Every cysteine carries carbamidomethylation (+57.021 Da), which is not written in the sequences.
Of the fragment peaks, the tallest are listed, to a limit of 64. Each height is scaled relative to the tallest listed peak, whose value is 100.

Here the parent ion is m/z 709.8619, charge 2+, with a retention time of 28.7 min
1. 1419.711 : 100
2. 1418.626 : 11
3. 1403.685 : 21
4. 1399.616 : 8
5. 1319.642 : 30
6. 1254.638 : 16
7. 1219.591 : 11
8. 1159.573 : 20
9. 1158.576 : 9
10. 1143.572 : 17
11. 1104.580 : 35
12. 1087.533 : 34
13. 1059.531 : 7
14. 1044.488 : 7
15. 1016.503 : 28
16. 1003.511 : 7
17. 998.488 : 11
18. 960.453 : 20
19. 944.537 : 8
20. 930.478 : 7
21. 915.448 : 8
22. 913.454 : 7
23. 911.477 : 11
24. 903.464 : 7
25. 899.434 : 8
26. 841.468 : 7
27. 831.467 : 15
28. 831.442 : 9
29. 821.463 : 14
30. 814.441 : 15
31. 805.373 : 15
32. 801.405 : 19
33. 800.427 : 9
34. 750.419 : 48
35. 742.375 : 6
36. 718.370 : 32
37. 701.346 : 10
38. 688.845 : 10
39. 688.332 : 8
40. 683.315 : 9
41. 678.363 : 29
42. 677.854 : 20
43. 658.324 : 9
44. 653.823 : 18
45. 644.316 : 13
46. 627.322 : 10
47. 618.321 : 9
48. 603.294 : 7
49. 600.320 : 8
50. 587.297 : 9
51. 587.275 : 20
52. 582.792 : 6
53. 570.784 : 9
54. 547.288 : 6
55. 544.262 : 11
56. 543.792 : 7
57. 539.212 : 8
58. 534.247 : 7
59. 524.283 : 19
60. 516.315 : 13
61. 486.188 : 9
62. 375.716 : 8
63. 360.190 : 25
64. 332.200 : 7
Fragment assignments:
ion	m/z
y6	701.35
y7	800.43
y8	915.45
y9	1016.50
y10	1087.53
y10²⁺	544.26
y11	1158.58
b3	332.20
b7	718.37
y9-H2O	998.49
y11-H2O²⁺	570.78
y12-NH3	1254.64
y12-H2O²⁺	627.32
Top candidate: FIAATN[Deamidated]VNDTVPR, probability 0.40; else FIAATNVN[Deamidated]DTVPR, probability 0.30
These differ only in where the modification sits.

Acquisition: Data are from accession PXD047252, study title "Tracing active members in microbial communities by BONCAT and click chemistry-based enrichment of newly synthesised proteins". The study's record names Saccharomyces cerevisiae and Escherichia coli str. K-12 substr. W3110. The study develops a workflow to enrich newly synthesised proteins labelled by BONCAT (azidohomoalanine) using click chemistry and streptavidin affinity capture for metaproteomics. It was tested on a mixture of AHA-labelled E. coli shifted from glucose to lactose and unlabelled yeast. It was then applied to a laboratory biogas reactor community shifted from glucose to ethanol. Experimental condition: extract: newly synthesised protein eluate (amino acid-blocked streptavidin beads). Cleavage enzyme: trypsin. The instrument in this experiment was Bruker Daltonics timsTOF series.